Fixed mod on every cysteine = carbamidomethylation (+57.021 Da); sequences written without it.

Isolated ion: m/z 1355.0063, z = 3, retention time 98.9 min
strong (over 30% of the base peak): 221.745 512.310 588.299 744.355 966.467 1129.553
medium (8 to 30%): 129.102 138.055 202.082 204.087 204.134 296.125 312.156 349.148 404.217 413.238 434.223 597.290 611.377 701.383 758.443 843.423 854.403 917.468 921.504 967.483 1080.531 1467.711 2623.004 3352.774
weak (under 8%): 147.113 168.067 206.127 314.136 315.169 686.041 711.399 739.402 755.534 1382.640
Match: TLGNHSWGIYPESISTLPVDNSLLSNSVYSELPSAEGK with an M+1 precursor
Probability: 90%
Alternative assignments: none
PTMs: none | Chemical formula: C180H277N45O62 | Monoisotopic mass: 4060.9906 Da | From protein: Transmembrane protein 161B (TMEM161B, Q8NDZ6) | Location: 394-431 | Taxon: Homo sapiens | Precursor neutral mass: 4061.997 Da (M+1 peak)
Peak identities: 147.113 = y1 | 204.134 = y2 | 404.217 = y4 | 588.299 = y6 | 701.383 = y7 | 917.468 = y9 | 1080.531 = y10 | 1467.711 = y14 | 966.467 = b9 | 1129.553 = b10 | 129.102 = y1-H2O | 315.169 = y3-H2O | 296.125 = internal-PES-H2O | 312.156 = internal-PVD | 314.136 = internal-PES

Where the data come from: The biological material was derived from Homo sapiens. The protease used was trypsin. Fragmentation used: HCD.